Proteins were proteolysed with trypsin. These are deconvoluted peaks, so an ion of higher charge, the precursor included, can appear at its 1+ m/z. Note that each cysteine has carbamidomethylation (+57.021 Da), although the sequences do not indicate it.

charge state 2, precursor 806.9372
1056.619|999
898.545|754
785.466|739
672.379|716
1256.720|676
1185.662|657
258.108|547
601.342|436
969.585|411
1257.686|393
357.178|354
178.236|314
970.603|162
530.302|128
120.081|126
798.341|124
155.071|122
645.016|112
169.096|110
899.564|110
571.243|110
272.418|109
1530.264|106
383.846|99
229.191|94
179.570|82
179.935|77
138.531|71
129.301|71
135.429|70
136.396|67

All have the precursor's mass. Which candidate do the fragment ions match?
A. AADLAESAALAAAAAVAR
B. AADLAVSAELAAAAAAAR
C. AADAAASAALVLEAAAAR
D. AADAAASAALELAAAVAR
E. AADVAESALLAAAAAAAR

Option: E; peptide: AADVAESALLAAAAAAAR.

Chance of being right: 99%
Marked peaks:
258.11: b3
357.18: b4
530.30: y6
601.34: y7
672.38: y8
785.47: y9
898.55: y10
969.59: y11
1056.62: y12
1185.66: y13